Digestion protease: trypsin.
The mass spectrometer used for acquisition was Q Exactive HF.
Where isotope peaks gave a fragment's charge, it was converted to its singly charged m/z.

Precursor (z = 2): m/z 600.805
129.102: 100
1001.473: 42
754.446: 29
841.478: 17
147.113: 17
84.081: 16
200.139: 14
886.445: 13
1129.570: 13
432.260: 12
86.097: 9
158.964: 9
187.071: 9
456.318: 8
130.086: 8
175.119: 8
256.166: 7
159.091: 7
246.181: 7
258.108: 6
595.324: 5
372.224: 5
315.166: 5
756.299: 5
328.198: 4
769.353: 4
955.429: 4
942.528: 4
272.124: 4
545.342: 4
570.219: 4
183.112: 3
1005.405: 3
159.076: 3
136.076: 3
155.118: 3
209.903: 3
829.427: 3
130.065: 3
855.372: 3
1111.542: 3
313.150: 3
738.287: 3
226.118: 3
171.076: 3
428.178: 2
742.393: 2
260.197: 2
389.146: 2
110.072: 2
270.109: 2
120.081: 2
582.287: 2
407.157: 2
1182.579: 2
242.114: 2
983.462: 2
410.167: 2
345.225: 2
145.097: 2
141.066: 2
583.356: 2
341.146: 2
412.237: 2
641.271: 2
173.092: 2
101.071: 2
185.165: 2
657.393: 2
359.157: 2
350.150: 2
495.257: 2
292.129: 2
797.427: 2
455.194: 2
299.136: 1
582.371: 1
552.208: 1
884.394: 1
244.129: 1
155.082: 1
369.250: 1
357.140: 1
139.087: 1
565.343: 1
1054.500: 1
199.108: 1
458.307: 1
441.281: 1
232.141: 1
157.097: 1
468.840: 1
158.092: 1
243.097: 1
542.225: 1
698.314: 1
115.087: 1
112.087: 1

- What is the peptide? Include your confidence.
  AKDGSFYWVK
Chance of being right: 99%

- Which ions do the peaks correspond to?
  147.113 -> y1 | 246.181 -> y2 | 432.260 -> y3 | 595.324 -> y4 | 742.393 -> y5 | 829.427 -> y6 | 886.445 -> y7 | 1001.473 -> y8 | 1129.570 -> y9 | 200.139 -> b2 | 315.166 -> b3 | 769.353 -> b7 | 955.429 -> b8 | 1054.500 -> b9 | 129.102 -> y1-H2O | 130.086 -> y1-NH3 | 983.462 -> y8-H2O | 183.112 -> b2-NH3 | 292.129 -> internal GSF | 407.157 -> internal DGSF | 455.194 -> internal GSFY | 84.081 -> imm K-NH3 | 120.081 -> imm F | 136.076 -> imm Y | 159.091 -> imm W